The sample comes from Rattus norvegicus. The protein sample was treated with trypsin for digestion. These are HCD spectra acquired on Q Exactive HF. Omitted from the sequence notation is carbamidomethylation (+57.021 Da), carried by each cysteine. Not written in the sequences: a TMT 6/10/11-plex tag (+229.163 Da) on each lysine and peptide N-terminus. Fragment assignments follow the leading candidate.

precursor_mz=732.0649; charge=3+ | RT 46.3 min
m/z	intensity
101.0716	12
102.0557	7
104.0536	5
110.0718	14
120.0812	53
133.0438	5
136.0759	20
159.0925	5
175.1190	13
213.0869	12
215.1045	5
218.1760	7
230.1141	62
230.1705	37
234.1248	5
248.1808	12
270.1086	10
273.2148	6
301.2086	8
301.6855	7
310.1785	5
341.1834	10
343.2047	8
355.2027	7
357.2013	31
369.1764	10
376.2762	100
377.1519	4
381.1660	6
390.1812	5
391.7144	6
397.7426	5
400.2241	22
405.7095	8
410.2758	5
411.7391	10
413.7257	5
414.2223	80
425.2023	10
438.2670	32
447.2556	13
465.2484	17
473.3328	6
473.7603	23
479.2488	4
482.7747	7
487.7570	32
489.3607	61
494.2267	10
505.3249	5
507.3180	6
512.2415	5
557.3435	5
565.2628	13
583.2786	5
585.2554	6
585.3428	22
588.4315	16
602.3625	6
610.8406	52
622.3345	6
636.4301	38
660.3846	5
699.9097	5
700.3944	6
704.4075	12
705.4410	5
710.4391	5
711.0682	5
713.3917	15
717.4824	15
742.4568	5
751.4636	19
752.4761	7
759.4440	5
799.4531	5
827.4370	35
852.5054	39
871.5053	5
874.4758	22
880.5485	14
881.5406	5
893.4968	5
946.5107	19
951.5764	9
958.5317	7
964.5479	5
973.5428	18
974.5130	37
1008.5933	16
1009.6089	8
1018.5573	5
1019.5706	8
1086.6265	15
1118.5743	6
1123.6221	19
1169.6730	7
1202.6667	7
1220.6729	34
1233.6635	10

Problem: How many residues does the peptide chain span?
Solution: Number of residues: 15.

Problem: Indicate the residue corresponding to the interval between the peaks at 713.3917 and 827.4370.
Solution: For a gap of 114.0453, the match is asparagine (N), with residue mass 114.0429.

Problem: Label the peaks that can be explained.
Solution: 101.0716 (immonium Q), 110.0718 (immonium H), 120.0812 (immonium F), 213.0869 (internal PN(deam)), 230.1705 (whole tag), 270.1086 (internal PN(deam)G), 273.2148 (a1), 301.2086 (b1), 357.2013 (b4++), 369.1764 (internal PN(deam)GV), 376.2762 (y1), 390.1812 (internal FQN), 405.7095 (b5-NH3++), 410.2758 (a2), 414.2223 (b5++), 438.2670 (b2), 479.2488 (b6-NH3++), 487.7570 (b6++), 489.3607 (y2), 557.3435 (a3), 585.2554 (internal PN(deam)GVTD), 610.8406 (y9++), 636.4301 (y3), 713.3917 (b4), 751.4636 (y4), 827.4370 (b5), 852.5054 (y5), 946.5107 (a6), 951.5764 (y6), 974.5130 (b6), 1008.5933 (y7), 1123.6221 (y8), 1202.6667 (y9-H2O), 1220.6729 (y9)

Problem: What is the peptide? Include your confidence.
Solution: AHFQNFPN(deam)GVTDFIK - 99%

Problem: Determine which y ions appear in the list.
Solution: y1, y2, y3, y4, y5, y6, y7, y8 and y9.

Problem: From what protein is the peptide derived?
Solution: Transportin-1 (Tnpo1, F1LQP9), residues 64 to 78.

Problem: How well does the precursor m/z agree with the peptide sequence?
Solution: m/z calculated: 732.0614. Resulting error: +4.8 ppm.